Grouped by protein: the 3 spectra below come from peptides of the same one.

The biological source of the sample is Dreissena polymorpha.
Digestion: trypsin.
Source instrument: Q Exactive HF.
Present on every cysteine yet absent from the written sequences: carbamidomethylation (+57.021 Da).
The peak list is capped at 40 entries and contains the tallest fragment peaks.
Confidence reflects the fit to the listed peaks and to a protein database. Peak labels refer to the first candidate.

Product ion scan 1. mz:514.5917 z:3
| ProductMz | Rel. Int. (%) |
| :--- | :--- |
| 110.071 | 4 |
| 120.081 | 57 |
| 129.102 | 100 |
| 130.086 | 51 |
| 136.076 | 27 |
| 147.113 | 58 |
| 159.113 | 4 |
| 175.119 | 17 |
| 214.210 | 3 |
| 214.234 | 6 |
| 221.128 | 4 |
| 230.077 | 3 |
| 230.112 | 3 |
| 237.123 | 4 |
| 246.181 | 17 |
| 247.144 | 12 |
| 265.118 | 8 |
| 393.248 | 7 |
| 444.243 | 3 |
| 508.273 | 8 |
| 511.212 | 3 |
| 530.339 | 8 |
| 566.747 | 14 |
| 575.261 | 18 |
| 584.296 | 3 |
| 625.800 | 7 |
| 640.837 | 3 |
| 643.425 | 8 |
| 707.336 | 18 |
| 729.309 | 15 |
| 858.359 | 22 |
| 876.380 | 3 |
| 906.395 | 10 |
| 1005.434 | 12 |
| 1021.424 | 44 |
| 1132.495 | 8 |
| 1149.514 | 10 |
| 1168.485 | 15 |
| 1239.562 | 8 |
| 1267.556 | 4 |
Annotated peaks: imm F 120.081 | y1-H2O 129.102 | y1-NH3 130.086 | imm Y 136.076 | y1 147.113 | y2 246.181 | internal FV 247.144 | y3 393.248 | y4 508.273 | b10-NH3++ 566.747 | b10++ 575.261 | y11++ 625.800 | y12++ 707.336 | b10-NH3 1132.495 | b10 1149.514
Possible identities:
  KYEGGREVDDFVK, near certain

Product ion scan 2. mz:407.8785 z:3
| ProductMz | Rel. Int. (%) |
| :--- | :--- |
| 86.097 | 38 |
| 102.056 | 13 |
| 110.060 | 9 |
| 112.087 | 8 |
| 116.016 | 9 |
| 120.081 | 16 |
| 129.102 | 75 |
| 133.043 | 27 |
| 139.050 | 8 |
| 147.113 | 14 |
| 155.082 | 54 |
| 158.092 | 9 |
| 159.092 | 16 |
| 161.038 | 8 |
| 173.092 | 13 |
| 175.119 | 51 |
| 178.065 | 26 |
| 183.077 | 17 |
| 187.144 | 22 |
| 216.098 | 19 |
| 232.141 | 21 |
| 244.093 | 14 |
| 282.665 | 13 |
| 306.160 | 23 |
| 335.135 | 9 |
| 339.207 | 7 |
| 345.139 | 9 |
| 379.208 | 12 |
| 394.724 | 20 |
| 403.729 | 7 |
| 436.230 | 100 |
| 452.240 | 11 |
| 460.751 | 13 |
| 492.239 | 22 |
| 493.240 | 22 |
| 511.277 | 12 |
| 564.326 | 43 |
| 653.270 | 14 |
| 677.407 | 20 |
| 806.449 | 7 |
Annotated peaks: imm L/I 86.097 | a1 102.056 | imm R-NH3 112.087 | imm F 120.081 | y1-NH3 158.092 | a2 173.092 | y1 175.119 | b2-H2O 183.077 | internal TN 216.098 | y2 232.141 | internal NE 244.093 | y5++ 282.665 | y6++ 339.207 | internal TNE 345.139 | y3 379.208 | y7-H2O++ 394.724 | y7++ 403.729 | y4 436.230 | y8-NH3++ 452.240 | y8++ 460.751 | y9++ 511.277 | y5 564.326 | y6 677.407 | y7 806.449
Possible identities:
  EATNELKGFGR, near certain

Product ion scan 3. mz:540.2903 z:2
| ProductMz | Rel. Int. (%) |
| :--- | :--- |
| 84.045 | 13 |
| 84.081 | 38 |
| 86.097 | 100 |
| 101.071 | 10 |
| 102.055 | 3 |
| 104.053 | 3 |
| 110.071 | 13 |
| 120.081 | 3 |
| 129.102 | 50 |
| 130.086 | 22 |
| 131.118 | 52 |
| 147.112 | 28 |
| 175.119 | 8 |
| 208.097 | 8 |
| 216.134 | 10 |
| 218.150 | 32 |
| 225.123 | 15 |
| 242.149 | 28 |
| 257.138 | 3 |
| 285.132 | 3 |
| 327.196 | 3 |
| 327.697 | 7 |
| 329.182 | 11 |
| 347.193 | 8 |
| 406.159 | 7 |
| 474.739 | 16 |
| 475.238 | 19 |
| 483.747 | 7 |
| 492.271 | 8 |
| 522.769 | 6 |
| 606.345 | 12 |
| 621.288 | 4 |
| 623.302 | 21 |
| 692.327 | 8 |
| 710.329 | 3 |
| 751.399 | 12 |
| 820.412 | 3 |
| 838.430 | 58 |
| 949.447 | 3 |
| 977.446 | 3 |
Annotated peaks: imm E-H2O 84.045 | imm K-NH3 84.081 | imm L/I 86.097 | imm Q 101.071 | imm E 102.055 | imm F 120.081 | y1-H2O 129.102 | y1-NH3 130.086 | y1 147.112 | internal SK 216.134 | y2 218.150 | b2-NH3 225.123 | b2 242.149 | b3 329.182 | y3 347.193 | internal FEE 406.159 | y8-H2O++ 474.739 | y8-NH3++ 475.238 | y8++ 483.747 | y5 623.302 | y6 751.399 | y7-H2O 820.412 | y7 838.430
Possible identities:
  LQSKFEEAK, near certain

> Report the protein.
Protein disulfide-isomerase (DPMN_114495, A0A9D4QRL5).

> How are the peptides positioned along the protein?
LQSKFEEAK (201-209), KYEGGREVDDFVK (449-461), EATNELKGFGR (466-476).

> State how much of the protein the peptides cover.
Of 488 residues, they cover 33 (7%).